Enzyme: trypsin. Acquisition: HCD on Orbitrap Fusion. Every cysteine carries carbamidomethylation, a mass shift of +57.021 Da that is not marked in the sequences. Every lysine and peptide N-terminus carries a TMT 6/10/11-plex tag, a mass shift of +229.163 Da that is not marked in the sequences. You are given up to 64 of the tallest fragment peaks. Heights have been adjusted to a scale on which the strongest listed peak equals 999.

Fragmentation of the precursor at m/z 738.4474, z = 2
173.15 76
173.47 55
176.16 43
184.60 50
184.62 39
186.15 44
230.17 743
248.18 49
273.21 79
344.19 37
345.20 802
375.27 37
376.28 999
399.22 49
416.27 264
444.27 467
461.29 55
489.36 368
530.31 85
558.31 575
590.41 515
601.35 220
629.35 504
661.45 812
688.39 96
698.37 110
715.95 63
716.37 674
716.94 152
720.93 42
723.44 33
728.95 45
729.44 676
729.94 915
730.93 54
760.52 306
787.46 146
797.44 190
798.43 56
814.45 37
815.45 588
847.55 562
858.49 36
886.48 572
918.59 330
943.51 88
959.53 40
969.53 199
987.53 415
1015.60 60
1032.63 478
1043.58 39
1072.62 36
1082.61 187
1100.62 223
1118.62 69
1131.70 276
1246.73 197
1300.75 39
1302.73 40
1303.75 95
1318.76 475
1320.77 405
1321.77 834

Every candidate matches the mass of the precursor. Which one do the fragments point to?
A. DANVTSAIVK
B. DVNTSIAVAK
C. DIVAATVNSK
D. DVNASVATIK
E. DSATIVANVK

D, namely DVNASVATIK.

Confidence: 99%
Peaks accounted for:
y1 376.28
y2 489.36
y3 590.41
y4 661.45
y5 760.52
y6 847.55
y7 918.59
y8 1032.63
y9 1131.70
b1 345.20
b2 444.27
b3 558.31
b4 629.35
b5 716.37
b6 815.45
b7 886.48
b8 987.53
b9 1100.62
y8-NH3 1015.60
b5-H2O 698.37
b6-H2O 797.44
b8-H2O 969.53
b9-H2O 1082.61
a2 416.27
a3 530.31
a4 601.35
a5 688.39
a6 787.46
a7 858.49
a9 1072.62
prec-H2O^2 729.44
prec-NH3^2 729.94
tag ion 230.17